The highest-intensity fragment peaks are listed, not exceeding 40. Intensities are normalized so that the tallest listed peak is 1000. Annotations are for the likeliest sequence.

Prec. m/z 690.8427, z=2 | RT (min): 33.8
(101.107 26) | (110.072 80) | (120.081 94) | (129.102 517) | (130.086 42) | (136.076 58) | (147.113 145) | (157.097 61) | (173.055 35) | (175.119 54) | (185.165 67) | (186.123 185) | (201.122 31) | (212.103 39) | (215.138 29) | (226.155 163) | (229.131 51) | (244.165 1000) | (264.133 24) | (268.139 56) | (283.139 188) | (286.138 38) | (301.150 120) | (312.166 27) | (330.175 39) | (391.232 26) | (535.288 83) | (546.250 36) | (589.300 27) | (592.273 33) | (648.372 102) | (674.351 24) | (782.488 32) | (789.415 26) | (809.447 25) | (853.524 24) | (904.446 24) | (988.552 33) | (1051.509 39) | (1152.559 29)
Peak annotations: 101.107 -> imm(K); 120.081 -> imm(F); 129.102 -> y(1)-H2O; 130.086 -> y(1)-NH3; 147.113 -> y(1); 201.122 -> internal SI; 212.103 -> b(2)-NH3; 226.155 -> y(2)-H2O; 229.131 -> b(2); 244.165 -> y(2); 312.166 -> b(3)-H2O; 330.175 -> b(3); 589.300 -> y(5); 592.273 -> b(5); 789.415 -> y(7); 904.446 -> y(8); 1051.509 -> y(9); 1152.559 -> y(10)
Peptide call: [+43.0058]-GKTFDSIVMDPK
Conf.: very high
Runners-up: none found
Mods: carbamylation on the N-terminus; Elemental formula: C60H97N15O20S; Monoisotopic mass: 1379.6755 Da; Error: -3.4 ppm; Intensity explained: 63%; Source protein: Protein disulfide-isomerase A4 (PDIA4, P13667); Position in protein: 532-543; Protein's organism: Homo sapiens; Order not shown by the fragments: G1-K2, S6-I7, V8-D10

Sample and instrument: The sample analysed here came from Homo sapiens. Experimental condition: material: lung tissue; clinical group: lung squamous cell carcinoma tumor; method: label-free LC-MS/MS, Q Exactive, basic reversed-phase fractionation; fraction: bRPLC fraction 01. Peptides were fragmented with HCD.